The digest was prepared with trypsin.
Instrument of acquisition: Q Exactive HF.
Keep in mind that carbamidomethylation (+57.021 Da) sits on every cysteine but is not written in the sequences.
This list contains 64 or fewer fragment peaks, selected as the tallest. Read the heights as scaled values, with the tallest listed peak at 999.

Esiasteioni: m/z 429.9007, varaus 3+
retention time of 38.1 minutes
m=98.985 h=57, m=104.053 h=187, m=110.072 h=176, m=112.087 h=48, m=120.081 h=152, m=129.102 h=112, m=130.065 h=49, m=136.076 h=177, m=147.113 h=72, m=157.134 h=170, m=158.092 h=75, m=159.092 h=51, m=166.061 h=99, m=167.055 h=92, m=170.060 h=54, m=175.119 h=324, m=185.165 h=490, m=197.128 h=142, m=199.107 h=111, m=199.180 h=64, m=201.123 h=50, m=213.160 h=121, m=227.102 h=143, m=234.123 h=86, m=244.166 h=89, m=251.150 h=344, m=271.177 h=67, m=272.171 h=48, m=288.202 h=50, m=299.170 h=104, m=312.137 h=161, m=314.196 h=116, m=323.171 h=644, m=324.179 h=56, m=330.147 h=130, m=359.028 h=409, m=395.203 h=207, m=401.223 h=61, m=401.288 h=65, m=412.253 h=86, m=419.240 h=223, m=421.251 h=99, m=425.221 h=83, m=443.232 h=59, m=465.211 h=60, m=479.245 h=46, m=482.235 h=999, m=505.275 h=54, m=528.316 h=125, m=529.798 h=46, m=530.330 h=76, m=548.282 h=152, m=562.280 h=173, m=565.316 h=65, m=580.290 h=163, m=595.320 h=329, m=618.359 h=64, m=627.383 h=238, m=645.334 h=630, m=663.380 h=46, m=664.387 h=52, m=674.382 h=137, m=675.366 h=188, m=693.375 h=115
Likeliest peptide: IHPMTIISGYR
Reliability: firm
Other contenders: none found
Formula: C58H94N16O15S | Calculated monoisotopic mass: 1286.6805 Da | Precursor error: -0.2 ppm | Explained intensity: 41% | Backbone bonds with an ion: 7 of 10 | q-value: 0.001 | Measured neutral mass: 1286.680 Da | Order taken from the database: I1-H2, P3-M4, G9-Y10
Assignments:
ion	m/z
y1	175.12
y3	395.20
y4	482.24
y5	595.32
b2	251.15
b4	479.25
b5	580.29
b6	693.38
y1-NH3	158.09
y4-NH3	465.21
b5-H2O	562.28
b6-H2O	675.37
b10-H2O^2+	548.28
internal-PMT-H2O	312.14
internal-PMT	330.15
internal-PMTI	443.23
imm(M)	104.05
imm(H)	110.07
imm(R-NH3)	112.09
imm(Y)	136.08
Likely co-fragmented peptide: KAAVSAMPELLR, 3+, precursor 429.25. Ions: b3 271.18, y2 288.20, y3 401.29, b6 528.32, y4 530.33, y5 627.38